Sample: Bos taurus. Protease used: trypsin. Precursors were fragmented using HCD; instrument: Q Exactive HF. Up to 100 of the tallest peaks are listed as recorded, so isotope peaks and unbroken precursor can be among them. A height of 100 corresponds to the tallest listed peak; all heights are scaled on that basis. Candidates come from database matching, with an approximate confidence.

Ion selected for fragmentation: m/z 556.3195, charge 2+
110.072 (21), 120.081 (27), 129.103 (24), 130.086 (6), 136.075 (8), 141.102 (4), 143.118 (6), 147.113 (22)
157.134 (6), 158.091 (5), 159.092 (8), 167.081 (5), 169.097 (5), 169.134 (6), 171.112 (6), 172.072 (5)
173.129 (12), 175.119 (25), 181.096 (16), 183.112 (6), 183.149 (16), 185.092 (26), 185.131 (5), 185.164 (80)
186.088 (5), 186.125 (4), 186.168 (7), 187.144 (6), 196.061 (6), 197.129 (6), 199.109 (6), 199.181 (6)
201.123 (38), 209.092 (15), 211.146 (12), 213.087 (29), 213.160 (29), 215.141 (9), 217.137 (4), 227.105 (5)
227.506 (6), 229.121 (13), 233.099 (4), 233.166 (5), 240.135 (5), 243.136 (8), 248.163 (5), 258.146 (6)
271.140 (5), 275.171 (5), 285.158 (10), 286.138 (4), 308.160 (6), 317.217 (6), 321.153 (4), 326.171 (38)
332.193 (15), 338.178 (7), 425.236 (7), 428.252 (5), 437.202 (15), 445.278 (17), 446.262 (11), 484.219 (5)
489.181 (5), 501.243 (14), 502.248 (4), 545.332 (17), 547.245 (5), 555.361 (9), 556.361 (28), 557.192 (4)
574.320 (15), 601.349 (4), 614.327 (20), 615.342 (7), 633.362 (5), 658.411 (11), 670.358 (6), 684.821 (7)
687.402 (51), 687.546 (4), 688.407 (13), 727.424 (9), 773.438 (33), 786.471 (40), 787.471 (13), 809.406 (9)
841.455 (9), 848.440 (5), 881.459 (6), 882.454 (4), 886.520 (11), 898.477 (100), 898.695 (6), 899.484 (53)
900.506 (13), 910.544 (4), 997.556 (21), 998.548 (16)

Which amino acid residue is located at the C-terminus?
K, that is, lysine.

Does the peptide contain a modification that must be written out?
The answer is no.

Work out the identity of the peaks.
129.103 y1-H2O; 130.086 y1-NH3; 147.113 y1; 185.092 a2; 213.087 b2; 258.146 y2-NH3; 275.171 y2; 308.160 b3-H2O; 326.171 b3; 332.193 y3; 425.236 b4; 428.252 y4-NH3; 445.278 y4; 574.320 y5; 687.402 y6; 688.407 y6 isotope; 786.471 y7; 787.471 y7 isotope

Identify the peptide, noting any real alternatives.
{"DPLVIELGQK": "very high"}

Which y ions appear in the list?
y1, y2, y3, y4, y5, y6 and y7.

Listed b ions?
b2, b3 and b4.

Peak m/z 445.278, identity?
The ion at m/z 445.278 is y4, corresponding to the last 4 residues (LGQK), charge 1+.